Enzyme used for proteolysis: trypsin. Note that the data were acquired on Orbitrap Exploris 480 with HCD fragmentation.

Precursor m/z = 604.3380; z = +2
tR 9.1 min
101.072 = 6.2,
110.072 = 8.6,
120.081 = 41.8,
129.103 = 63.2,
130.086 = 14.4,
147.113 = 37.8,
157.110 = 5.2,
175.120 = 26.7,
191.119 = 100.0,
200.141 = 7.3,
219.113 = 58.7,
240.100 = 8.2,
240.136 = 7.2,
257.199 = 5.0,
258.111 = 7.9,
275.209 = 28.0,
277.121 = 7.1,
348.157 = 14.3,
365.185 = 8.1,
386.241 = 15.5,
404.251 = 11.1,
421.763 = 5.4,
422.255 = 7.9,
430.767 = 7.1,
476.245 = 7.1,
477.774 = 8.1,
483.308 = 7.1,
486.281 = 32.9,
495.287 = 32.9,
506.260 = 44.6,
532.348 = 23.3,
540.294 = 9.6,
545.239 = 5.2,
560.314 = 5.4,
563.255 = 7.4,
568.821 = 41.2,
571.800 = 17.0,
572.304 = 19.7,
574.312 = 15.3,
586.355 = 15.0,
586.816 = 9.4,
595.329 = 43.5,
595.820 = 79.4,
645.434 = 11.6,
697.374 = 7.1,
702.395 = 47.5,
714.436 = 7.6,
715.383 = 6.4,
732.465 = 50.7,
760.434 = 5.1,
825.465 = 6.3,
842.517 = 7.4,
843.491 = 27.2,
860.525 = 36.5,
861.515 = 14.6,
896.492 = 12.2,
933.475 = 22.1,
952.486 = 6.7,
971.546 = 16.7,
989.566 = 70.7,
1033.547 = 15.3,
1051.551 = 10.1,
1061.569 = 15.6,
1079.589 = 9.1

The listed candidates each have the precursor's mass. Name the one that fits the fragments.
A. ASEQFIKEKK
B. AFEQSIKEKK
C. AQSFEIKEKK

Option B.

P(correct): 99%
Fragment matches: 101.072 -> immonium Q, 120.081 -> immonium F, 129.103 -> y1-H2O, 130.086 -> y1-NH3, 147.113 -> y1, 191.119 -> a2, 219.113 -> b2, 240.100 -> internal-EQ-H2O, 257.199 -> y2-H2O, 258.111 -> internal-EQ, 275.209 -> y2, 277.121 -> internal-FE, 348.157 -> b3, 386.241 -> y3-H2O, 404.251 -> y3, 421.763 -> y7-H2O++, 422.255 -> y7-NH3++, 430.767 -> y7++, 486.281 -> y8-H2O++, 495.287 -> y8++, 532.348 -> y4, 545.239 -> b5-H2O, 560.314 -> y9-NH3++, 563.255 -> b5, 568.821 -> y9++, 595.329 -> precursor-H2O++, 645.434 -> y5, 732.465 -> y6, 842.517 -> y7-H2O, 843.491 -> y7-NH3, 860.525 -> y7, 933.475 -> b8, 989.566 -> y8, 1061.569 -> b9